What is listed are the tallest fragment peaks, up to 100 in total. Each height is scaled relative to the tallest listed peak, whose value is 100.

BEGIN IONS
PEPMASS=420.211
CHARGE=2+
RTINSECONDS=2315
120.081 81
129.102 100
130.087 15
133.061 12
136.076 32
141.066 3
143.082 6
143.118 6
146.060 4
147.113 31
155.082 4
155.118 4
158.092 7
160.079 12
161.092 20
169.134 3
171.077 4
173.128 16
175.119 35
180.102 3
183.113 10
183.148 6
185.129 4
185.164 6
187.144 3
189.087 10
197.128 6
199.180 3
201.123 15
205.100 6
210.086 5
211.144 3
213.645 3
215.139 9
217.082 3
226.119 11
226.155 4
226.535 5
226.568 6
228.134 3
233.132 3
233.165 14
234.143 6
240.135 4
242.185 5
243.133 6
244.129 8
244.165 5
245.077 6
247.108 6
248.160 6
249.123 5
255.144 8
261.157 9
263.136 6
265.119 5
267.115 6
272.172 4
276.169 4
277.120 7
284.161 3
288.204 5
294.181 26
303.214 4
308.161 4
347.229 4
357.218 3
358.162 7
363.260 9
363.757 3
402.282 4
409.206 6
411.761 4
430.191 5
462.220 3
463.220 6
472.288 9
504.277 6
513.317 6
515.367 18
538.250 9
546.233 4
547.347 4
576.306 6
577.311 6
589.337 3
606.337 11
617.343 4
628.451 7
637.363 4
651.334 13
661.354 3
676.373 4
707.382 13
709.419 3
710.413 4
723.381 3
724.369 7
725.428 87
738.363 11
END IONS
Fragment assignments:
Imm-F	120.08
y1-H2O	129.10
y1-NH3	130.09
y1	147.11
a2	161.09
b2-H2O	171.08
b2	189.09
y2-H2O	276.17
b3-H2O	284.16
y2	294.18
internal-LED	358.16
y3	409.21
y4	538.25
b5	546.23
y5	651.33
y6	738.36
Likeliest peptide: TSLEDFK [near certain]
Calculated monoisotopic mass: 838.4072 Da | Matched intensity: 35% | Source protein: DNA gyrase subunit A (gyrA, H9UC65) | Residues the ladder does not order: none

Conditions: The sample is from Fervidobacterium pennivorans DSM 9078. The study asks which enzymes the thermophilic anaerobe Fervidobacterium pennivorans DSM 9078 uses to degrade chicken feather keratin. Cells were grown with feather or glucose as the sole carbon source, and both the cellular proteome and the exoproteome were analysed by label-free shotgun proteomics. Sample details: strain: DSM 9078; genome: CP003260. The digest was prepared with trypsin. MS/MS acquired on Orbitrap Exploris 480.